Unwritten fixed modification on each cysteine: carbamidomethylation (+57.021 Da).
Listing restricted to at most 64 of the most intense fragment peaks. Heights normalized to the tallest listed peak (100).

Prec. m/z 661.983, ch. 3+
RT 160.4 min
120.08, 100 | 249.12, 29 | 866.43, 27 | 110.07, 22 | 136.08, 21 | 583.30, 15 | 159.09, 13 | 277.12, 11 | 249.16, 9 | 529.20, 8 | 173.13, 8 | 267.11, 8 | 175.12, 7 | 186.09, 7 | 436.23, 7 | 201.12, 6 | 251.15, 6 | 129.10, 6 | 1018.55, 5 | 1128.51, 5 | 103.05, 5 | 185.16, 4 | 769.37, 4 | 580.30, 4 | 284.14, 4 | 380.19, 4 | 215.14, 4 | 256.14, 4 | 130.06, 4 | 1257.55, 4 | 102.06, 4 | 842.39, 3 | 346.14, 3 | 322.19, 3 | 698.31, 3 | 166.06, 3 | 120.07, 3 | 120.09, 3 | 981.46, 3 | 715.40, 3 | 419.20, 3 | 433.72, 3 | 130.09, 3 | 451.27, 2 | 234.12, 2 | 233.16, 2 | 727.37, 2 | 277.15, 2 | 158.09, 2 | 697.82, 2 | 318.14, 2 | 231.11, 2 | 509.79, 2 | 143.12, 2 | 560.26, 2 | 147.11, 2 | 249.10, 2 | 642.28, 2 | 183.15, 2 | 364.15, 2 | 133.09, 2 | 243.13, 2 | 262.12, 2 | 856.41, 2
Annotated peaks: 175.12: y1; 322.19: y2; 436.23: y3; 583.30: y4; 769.37: y5; 866.43: y6; 433.72: y6++; 981.46: y7; 1128.51: y8; 1257.55: y9; 697.82: y10++; 277.12: b2; 364.15: b3; 727.37: b6; 856.41: b7; 158.09: y1-NH3; 419.20: y3-NH3; 346.14: b3-H2O; 249.12: a2; 173.13: internal SI-CO; 201.12: internal SI; 234.12: internal FN-CO; 249.10: internal HE-H2O; 251.15: internal IH; 256.14: internal PW-CO; 262.12: internal FN; 267.11: internal HE; 284.14: internal PW; 380.19: internal IHE; 451.27: internal SIIH; 529.20: internal HEFD; 102.06: Imm-E; 110.07: Imm-H; 120.08: Imm-F; 159.09: Imm-W
ID: FESIIHEFDPWFNFR
Probability: 0.99
Formula: C97H126N22O24

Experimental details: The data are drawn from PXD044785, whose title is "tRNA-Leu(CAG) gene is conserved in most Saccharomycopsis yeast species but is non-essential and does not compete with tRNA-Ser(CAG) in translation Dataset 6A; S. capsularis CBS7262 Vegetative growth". The specimen is from Saccharomycopsis capsularis. Conditions of this sample: strain: CBS7262; material: cells; time: vegetative growth, 3 days; medium: YPD agar. Protein cleavage by trypsin. Fragmentation was carried out by HCD, with Q Exactive as the instrument.